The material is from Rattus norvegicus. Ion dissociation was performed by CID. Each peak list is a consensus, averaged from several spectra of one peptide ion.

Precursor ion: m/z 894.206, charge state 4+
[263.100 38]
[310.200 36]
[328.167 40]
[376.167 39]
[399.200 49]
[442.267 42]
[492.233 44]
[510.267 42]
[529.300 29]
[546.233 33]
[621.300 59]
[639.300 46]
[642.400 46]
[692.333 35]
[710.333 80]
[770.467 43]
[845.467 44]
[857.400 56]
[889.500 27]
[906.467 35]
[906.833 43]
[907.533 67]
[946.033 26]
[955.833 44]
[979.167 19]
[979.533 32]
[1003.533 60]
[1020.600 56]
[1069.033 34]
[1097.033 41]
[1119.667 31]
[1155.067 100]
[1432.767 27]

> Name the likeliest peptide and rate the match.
{"Q[-17.0265]LSPTEAFPVLVGDMDNSGSLNAQVIHQLSPGLR": 0.99}

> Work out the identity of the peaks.
y22++	1155.07
b7+	710.33
y8+	907.53
y19++	1003.53
b6-H2O+	621.30
y9+	1020.60
b8+	857.40
y6+	642.40
b6+	639.30
y16++	845.47
b5-H2O+	492.23
y7+	770.47
b5+	510.27
y4+	442.27
b7-H2O+	692.33
y26+++	906.47
y20++	1069.03
y10+	1119.67
y5+	529.30
y8-H2O+	889.50
y13+	1432.77
y18++	946.03
y28+++	979.17

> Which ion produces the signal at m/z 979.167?
The annotation at m/z 979.167 is y28+++, which stands for the last 28 residues (AFPVLVGDMDNSGSLNAQVIHQLSPGLR), charge 3+.

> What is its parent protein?
Mitochondrial import receptor subunit TOM40 homolog (Tomm40, Q75Q40), residues 140 to 173.

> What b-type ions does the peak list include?
b5, b6, b7 and b8.